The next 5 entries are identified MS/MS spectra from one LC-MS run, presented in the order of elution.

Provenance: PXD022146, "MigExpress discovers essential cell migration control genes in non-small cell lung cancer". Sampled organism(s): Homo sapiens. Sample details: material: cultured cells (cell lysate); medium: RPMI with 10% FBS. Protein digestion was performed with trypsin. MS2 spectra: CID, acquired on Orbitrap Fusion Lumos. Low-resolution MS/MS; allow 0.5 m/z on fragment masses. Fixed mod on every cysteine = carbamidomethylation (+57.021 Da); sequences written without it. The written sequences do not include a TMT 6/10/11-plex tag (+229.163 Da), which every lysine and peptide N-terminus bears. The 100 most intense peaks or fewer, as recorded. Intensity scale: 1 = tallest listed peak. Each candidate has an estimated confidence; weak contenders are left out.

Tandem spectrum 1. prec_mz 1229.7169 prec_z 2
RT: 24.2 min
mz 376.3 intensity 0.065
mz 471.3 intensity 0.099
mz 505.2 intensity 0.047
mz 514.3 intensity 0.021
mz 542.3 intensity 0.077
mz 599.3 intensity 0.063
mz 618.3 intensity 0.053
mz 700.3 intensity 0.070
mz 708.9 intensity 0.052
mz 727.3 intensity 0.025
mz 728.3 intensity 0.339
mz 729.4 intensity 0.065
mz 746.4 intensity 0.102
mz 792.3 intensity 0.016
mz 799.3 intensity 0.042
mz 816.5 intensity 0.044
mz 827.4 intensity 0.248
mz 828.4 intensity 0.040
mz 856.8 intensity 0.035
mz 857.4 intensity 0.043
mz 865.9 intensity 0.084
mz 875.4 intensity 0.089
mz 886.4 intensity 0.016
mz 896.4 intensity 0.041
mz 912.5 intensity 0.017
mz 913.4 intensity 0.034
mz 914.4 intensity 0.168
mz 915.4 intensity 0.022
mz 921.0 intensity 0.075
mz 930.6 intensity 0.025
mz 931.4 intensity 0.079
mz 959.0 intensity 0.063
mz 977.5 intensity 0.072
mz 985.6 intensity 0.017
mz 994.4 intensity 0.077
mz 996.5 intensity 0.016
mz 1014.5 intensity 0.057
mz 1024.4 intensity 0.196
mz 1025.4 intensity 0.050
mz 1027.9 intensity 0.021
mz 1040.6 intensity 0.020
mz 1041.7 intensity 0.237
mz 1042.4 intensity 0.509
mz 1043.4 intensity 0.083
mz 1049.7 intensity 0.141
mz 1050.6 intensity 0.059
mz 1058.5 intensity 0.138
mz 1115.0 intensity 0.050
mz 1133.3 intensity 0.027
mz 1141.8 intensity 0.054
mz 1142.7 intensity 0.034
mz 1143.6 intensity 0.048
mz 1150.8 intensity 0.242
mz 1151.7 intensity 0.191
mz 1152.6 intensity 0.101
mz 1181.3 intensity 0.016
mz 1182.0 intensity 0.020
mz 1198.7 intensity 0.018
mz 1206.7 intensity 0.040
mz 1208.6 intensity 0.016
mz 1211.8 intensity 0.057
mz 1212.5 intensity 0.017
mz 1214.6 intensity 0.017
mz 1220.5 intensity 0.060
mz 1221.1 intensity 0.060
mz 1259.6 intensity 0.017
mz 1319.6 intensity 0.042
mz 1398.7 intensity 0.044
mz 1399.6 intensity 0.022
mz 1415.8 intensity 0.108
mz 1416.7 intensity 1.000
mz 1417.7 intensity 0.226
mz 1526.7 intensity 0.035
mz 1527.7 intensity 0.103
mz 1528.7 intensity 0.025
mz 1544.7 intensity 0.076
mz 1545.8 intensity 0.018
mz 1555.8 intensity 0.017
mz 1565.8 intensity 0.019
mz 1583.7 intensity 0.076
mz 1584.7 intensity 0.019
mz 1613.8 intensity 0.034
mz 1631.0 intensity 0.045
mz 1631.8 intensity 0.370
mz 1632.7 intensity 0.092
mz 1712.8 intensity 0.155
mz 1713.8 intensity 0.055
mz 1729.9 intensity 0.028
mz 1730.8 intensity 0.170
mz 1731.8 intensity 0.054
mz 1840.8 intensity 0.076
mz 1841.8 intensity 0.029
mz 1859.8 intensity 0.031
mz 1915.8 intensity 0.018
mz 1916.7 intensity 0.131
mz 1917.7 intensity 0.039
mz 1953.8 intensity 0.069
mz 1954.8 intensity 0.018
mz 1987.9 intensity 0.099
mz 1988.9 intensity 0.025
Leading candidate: IQAGEVSQPSKEQLEK - 99%
Chemical formula: C99[13C]12H187N24[15N]3O34 | Intensity explained: 70% | Bond coverage: 14 of 15 | From protein: Partner of Y14 and mago (PYM1, Q9BRP8) | Residues: 171-186
Annotated peaks: y1+ 376.3, y2+ 505.2, y3+ 618.3, y4+ 746.4, y5+ 875.4, y7+ 1319.6, y8+ 1416.7, y8++ 708.9, y9+ 1544.7, y10+ 1631.8, y10++ 816.5, y11+ 1730.8, y11++ 865.9, y12++ 930.6, y13++ 959.0, y14+ 1987.9, y14++ 994.4, y15++ 1058.5, b2+ 471.3, b3+ 542.3, b4+ 599.3, b5+ 728.3, b6+ 827.4, b7+ 914.4, b8+ 1042.4, b11+ 1583.7, b12+ 1712.8, b13+ 1840.8, y6-H2O+ 1214.6, y8-H2O+ 1398.7, y9-H2O+ 1526.7, y9-NH3+ 1527.7, y10-H2O+ 1613.8, y15-H2O++ 1049.7, b7-H2O+ 896.4, b8-H2O+ 1024.4, b10-H2O+ 1208.6, b11-H2O+ 1565.8, a3+ 514.3, a5+ 700.3, a6+ 799.3, a8+ 1014.5, b6+ M+1 828.4, b7+ M+1 915.4, b8+ M+1 1043.4, y8+ M+1 1417.7, y9-NH3+ M+1 1528.7, y9+ M+1 1545.8, b11+ M+1 1584.7, y10+ M+1 1632.7, y11+ M+1 1731.8, b13+ M+1 1841.8, y14+ M+1 1988.9

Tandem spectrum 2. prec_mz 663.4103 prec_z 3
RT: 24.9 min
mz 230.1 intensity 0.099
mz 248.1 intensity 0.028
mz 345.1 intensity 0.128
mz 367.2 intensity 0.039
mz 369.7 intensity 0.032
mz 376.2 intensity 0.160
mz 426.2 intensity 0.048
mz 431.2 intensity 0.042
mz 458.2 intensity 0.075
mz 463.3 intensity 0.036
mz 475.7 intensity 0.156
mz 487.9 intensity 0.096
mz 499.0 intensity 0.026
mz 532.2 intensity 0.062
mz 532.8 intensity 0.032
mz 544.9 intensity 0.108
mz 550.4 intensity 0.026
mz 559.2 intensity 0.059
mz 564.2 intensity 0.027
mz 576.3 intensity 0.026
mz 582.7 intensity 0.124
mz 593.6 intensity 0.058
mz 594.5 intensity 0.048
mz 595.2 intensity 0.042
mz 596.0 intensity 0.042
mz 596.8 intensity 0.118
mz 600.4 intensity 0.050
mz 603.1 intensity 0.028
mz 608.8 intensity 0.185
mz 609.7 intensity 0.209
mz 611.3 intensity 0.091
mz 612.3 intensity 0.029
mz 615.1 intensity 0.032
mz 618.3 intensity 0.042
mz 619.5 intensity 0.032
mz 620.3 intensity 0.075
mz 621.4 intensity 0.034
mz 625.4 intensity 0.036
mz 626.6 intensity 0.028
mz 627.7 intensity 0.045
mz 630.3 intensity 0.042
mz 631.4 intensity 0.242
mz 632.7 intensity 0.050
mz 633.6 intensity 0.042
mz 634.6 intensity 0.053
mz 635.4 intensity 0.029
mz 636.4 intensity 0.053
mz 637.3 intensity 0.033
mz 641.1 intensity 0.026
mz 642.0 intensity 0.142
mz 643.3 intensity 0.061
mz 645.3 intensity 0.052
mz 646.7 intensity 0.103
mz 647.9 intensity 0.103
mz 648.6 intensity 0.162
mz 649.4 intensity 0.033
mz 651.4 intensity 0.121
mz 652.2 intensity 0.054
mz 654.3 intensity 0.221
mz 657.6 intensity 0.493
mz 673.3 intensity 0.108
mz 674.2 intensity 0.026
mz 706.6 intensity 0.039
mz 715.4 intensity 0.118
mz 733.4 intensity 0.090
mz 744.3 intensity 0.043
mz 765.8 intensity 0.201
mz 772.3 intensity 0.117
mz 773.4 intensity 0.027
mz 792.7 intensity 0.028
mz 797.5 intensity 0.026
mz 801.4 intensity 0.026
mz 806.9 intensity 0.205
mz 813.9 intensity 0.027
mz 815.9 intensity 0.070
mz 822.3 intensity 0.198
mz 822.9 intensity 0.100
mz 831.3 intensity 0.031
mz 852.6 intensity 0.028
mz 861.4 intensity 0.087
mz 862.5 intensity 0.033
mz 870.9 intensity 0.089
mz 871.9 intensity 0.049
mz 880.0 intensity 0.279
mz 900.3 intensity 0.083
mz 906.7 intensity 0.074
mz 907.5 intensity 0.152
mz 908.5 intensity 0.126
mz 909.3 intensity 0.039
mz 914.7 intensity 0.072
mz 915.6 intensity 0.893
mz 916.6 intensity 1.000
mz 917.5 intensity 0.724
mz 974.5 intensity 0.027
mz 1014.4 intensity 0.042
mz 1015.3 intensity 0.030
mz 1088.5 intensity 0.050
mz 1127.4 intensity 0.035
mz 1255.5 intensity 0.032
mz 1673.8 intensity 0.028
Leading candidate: DLTNVQNLQKK - 99%
Chemical formula: C79[13C]12H157N20[15N]3O25 | Intensity explained: 27% | Bond coverage: 10 of 10 | From protein: Spectrin alpha chain, non-erythrocytic 1 (SPTAN1, Q13813) | Residues: 709-719
Annotated peaks: y1+ 376.2, y2+ 733.4, y3+ 861.4, y4+ 974.5, y4++ 487.9, y5+ 1088.5, y5++ 544.9, y6++ 608.8, y9++ 765.8, y10++ 822.3, b1+ 345.1, b2+ 458.2, b3+ 559.2, b4+ 673.3, b5+ 772.3, b6+ 900.3, b7+ 1014.4, b8++ 564.2, b9+ 1255.5, b10++ 806.9, y8++ or y2-H2O+ 715.4, p-H2O+++ 657.6, b4+ M+1 674.2, b5+ M+1 773.4, y3+ M+1 862.5, b7+ M+1 1015.3

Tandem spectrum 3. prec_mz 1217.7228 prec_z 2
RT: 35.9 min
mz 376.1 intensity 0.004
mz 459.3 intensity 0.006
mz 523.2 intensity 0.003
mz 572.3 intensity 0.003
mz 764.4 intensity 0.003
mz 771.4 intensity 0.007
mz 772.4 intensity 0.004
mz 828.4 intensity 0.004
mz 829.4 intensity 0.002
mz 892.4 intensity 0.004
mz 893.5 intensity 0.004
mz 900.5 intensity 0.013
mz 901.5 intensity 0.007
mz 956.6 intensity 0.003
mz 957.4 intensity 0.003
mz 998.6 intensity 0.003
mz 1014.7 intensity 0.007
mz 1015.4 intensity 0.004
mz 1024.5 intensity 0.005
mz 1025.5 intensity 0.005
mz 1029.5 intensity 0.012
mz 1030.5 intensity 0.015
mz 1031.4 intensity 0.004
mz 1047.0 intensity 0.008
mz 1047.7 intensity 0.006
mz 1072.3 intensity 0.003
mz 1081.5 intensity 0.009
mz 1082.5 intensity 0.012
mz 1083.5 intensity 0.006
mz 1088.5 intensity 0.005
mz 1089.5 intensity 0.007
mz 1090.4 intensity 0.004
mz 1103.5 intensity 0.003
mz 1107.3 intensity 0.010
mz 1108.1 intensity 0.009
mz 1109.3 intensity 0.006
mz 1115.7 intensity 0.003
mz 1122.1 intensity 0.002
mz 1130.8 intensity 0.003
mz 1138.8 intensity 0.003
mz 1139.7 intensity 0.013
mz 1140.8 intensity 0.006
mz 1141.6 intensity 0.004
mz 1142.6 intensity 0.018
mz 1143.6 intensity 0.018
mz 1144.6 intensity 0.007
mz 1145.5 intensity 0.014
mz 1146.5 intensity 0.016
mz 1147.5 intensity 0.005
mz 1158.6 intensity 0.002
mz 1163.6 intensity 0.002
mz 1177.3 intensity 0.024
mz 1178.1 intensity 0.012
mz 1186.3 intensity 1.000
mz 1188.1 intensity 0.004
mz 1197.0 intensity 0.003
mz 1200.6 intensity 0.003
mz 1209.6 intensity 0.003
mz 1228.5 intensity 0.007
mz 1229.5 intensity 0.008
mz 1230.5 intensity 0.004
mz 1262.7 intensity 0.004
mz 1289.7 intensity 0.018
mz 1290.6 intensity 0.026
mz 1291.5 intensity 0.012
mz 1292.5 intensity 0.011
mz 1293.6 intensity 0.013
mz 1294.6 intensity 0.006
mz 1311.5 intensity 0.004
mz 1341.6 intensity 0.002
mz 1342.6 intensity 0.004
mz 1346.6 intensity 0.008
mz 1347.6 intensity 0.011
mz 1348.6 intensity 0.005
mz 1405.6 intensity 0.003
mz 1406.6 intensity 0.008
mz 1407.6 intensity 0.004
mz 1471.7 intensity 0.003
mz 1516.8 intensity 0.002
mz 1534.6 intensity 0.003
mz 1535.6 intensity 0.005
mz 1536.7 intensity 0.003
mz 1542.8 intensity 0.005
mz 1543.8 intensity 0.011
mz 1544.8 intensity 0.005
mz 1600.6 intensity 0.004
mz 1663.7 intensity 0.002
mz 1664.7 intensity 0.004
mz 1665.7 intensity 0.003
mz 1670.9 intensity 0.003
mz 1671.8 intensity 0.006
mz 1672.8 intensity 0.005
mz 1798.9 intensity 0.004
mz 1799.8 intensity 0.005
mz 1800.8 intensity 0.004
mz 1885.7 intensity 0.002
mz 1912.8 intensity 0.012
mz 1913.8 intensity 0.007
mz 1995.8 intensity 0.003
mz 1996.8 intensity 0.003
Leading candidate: IAKEEIFGPVQQIM(ox)K - 90%
Chemical formula: C103[13C]12H191N22[15N]3O29S | Intensity explained: 0% | Bond coverage: 0 of 14 | From protein: Aldehyde dehydrogenase 1A1 (ALDH1A1, P00352) | Residues: 396-410
Annotated peaks: -

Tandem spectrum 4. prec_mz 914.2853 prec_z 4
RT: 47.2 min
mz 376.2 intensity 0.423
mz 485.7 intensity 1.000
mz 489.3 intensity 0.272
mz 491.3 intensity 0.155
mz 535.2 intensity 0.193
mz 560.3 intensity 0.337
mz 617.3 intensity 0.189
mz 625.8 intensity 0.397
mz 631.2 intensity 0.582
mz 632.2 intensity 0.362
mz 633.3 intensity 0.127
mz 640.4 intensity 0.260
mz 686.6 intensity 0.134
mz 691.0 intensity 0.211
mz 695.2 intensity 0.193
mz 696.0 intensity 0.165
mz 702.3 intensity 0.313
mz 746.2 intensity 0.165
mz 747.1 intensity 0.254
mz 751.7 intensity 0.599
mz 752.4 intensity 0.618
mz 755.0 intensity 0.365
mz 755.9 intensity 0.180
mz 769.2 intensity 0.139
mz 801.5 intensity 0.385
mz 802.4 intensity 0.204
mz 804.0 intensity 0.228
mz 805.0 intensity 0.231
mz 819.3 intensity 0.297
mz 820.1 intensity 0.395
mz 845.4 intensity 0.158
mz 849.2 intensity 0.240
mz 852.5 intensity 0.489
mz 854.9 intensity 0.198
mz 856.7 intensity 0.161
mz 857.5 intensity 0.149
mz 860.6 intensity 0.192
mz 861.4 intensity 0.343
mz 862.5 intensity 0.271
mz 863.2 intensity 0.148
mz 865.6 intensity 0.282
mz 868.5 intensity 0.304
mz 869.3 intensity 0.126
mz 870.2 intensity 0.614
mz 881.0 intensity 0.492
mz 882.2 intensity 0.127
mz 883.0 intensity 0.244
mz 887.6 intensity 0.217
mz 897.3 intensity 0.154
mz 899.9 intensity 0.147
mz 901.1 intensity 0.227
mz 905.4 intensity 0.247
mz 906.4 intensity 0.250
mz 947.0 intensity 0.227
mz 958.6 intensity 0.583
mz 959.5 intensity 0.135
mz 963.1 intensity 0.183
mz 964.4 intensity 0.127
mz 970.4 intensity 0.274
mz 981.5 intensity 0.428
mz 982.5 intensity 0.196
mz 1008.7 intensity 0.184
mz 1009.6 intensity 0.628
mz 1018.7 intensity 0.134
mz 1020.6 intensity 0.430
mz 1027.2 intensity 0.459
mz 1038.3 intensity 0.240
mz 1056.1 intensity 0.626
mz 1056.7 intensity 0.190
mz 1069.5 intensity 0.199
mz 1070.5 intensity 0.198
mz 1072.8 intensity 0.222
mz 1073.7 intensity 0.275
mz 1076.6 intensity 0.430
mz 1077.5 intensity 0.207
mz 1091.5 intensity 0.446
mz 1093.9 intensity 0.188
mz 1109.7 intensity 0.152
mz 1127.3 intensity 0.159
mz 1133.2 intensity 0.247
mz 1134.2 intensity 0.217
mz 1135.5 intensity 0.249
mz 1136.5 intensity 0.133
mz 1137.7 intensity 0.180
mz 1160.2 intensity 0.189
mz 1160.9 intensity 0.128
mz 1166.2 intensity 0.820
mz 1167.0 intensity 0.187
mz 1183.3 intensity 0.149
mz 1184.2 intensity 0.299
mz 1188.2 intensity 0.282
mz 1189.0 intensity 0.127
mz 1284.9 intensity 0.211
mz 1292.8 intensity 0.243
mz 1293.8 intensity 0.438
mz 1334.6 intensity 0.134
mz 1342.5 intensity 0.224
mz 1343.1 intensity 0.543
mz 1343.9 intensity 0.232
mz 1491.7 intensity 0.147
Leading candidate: VALRGEDVPLTEQTVSQVLQSAKEQIK - 99%
Chemical formula: C152[13C]12H280N39[15N]3O50 | Intensity explained: 27% | Bond coverage: 12 of 26 | From protein: Coatomer subunit zeta-1 (COPZ1, P61923) | Residues: 146-172
Annotated peaks: y1+ 376.2, y2+ 489.3, y3+ 617.3, y10++ 801.5, y11++ 865.6, y13++ 958.6, y16++ 1137.7, y20++ 1343.1, b7++ 485.7, b8+ 1069.5, b10++ 640.4, b11++ 691.0, b14++ 870.2, b16++ 963.1, b17++ 1027.2, b18++ 1076.6, b19++ 1133.2, b25+++ 1056.1, b7+ or b23+++ 970.4, y17++ or b20-H2O++ 1188.2

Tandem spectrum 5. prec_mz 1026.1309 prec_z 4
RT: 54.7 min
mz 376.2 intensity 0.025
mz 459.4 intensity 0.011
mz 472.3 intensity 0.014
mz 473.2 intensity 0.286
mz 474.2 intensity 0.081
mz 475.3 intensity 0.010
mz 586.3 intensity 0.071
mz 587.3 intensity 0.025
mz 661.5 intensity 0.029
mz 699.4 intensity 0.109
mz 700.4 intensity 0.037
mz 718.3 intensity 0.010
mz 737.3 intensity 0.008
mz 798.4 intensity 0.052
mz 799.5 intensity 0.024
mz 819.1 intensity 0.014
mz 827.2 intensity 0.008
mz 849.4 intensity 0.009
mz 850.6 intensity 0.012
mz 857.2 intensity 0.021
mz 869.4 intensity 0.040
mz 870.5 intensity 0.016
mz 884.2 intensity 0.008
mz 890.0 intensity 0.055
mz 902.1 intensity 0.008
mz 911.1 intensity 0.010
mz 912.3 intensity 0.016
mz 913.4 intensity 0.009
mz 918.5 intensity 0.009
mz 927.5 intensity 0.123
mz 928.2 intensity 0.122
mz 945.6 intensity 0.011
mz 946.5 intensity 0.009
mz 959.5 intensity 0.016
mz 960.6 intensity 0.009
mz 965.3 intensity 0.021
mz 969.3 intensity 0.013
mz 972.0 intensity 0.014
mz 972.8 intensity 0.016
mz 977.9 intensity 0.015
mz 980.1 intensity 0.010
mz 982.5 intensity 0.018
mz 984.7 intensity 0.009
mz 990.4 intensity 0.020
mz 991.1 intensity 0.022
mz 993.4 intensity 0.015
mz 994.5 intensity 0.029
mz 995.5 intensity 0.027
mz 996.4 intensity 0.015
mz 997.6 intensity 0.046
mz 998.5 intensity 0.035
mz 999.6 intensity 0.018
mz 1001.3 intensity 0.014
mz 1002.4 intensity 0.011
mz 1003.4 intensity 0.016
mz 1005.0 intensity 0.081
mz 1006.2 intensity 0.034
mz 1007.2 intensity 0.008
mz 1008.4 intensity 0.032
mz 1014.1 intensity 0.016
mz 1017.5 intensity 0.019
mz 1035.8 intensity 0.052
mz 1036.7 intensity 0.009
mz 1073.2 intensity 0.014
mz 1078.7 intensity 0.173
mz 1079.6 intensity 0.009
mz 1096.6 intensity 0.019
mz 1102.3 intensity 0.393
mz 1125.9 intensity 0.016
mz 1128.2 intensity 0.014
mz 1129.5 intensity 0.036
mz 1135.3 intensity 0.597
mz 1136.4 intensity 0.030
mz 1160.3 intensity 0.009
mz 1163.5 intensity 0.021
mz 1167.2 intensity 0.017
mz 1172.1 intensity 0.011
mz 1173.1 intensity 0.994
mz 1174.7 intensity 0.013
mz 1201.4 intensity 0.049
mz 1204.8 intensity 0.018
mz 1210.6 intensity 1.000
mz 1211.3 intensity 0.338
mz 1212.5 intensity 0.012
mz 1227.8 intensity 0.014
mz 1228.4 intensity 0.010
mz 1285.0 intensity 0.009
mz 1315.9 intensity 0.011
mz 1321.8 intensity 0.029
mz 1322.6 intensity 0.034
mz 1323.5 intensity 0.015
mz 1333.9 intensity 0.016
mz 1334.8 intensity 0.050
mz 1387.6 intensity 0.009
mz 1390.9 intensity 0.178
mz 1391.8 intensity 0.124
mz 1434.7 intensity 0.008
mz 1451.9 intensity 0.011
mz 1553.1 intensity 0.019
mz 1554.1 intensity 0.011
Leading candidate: NDEELNKLLGKVTIAQGGVLPNIQAVLLPK - 99%
Chemical formula: C175[13C]16H326N42[15N]4O51 | Intensity explained: 70% | Bond coverage: 9 of 29
Annotated peaks: y1+ 376.2, y2+ 473.2, y3+ 586.3, y4+ 699.4, y5+ 798.4, y6+ 869.4, y7+ 997.6, y10+ 1321.8, y10++ 661.5, b15++ 1163.5, b20++ 1390.9, b20+++ 927.5, b24+++ 1078.7, b25+++ 1102.3, b26+++ 1135.3, b27+++ 1173.1, b28+++ 1210.6, y2+ M+1 474.2, y3+ M+1 587.3, y4+ M+1 700.4, y5+ M+1 799.5, y6+ M+1 870.5, y7+ M+1 998.5